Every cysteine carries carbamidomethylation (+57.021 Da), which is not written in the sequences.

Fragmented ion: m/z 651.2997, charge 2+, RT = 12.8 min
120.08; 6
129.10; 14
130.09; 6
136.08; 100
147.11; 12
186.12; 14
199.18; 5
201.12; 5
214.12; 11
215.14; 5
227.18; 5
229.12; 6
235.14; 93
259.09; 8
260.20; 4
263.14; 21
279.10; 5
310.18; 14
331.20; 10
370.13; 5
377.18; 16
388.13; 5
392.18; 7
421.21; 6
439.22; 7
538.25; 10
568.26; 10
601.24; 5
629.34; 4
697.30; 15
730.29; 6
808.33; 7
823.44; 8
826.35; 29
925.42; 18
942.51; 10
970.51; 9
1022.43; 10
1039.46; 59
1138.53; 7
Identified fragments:
147.11 y1 +K
310.18 y2 +Y
439.22 y3 +E
568.26 y4 +E
697.30 y5 +E
826.35 y6 +E
925.42 y7 +V
1039.46 y8 +N
1138.53 y9 +V
263.14 b2 +YV
377.18 b3 +N
129.10 y1-H2O
130.09 y1-NH3
421.21 y3-H2O
808.33 y6-H2O
1022.43 y8-NH3
235.14 a2
186.12 int. VN-CO
201.12 int. VE-CO
214.12 int. VN
229.12 int. VE
259.09 int. EE
370.13 int. EEE-H2O
388.13 int. EEE
136.08 imm Y
Best candidate: YVNVEEEEYK - confident, 99%
Calculated mass: 1300.5823 Da
Cleavages seen: 9 of 9
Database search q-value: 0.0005
From protein: ATP-dependent RNA helicase eIF4A (TIF1, P10081)
Location: 238-247
Organism: Saccharomyces cerevisiae
Termini: one end was not made by the enzyme

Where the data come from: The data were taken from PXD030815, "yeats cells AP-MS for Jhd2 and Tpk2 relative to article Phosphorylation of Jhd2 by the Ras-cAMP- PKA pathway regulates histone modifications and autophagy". Material from Saccharomyces cerevisiae was analysed. Proteolytic enzyme: trypsin. Instrument: Q Exactive HF (fragmentation by HCD).